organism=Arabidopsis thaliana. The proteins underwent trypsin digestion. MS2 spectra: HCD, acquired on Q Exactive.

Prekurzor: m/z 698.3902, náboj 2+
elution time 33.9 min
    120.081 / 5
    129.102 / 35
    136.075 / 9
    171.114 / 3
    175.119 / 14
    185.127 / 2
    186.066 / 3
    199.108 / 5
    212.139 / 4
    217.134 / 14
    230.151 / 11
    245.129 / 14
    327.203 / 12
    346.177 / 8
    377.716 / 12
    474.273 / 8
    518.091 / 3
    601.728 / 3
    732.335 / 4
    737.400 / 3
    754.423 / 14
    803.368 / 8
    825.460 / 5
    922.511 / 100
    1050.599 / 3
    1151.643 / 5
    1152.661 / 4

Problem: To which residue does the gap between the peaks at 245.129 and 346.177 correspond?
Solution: It works out to 101.048, which fits threonine (T) (residue mass 101.048).

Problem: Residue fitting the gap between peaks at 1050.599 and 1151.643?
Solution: Peak-to-peak difference 101.044; matches threonine (T), residue mass 101.048.

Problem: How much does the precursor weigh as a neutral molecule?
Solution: A neutral mass of 1394.766 Da follows from (m/z − 1.00728) × 2.

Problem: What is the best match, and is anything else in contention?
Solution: FPTKPAPPSQAVR, 99%

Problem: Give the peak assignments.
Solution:
- y1, 175.119
- y7, 754.423
- y7++, 377.716
- y8, 825.460
- y9, 922.511
- y10, 1050.599
- y11, 1151.643
- b2, 245.129
- b3, 346.177
- b4, 474.273
- y7-NH3, 737.400
- a2, 217.134
- int(AV), 171.114
- int(PT), 199.108
- int(TK-H2O), 212.139
- int(TK), 230.151
- int(PTK), 327.203
- imm. F, 120.081

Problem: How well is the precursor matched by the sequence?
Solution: Theoretical m/z = 698.3908, thus error = -0.8 ppm.

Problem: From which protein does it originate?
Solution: RGG repeats nuclear RNA binding protein C (RGGC, Q9LVT8), residues 43 to 55.